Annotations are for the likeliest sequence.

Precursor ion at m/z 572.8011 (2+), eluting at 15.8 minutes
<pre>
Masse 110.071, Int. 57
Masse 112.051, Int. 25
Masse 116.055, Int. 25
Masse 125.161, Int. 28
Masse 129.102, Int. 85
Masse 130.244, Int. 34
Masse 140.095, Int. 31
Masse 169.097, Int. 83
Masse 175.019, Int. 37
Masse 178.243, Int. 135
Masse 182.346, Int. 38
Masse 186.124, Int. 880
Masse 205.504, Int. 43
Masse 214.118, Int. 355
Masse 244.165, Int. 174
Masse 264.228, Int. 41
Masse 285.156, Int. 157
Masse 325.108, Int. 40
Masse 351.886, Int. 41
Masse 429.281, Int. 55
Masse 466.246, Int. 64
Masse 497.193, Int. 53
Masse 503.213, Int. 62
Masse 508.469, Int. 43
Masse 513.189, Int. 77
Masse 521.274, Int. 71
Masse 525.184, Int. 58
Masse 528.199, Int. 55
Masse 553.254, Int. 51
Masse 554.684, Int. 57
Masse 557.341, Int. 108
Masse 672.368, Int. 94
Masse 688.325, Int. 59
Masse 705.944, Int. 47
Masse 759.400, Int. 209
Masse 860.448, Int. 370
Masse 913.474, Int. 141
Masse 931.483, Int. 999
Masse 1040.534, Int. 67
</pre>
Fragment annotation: y1-18 (129.102); a2 (186.124); b2 (214.118); y2 (244.165); b3 (285.156); y4 (429.281); y9^2+ (466.246); y5 (557.341); y6 (672.368); y7 (759.400); y8 (860.448); y9-18 (913.474); y9 (931.483)
Interpretation: NVATSDQGKPK
Posterior probability: 0.99
Could also be: nothing close
Elemental formula: C47H81N15O18 | Theoretical neutral mass: 1143.5884 Da | Bond coverage: 7 of 10 | Precursor neutral mass: 1143.588 Da | Order not shown by the fragments: N1-V2, G8-K9, P10-K11

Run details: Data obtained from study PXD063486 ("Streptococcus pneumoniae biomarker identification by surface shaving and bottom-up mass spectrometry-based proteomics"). The sample was taken from Streptococcus pneumoniae. Sample conditions: strain: CCUG 17113; material: intact cells (surface-shaved peptides); medium: Columbia agar with 5% horse blood; time: 18 h (stationary phase); extract: trypsin surface shaving; method: Orbitrap Fusion Lumos, DDA. Digestion protease: trypsin.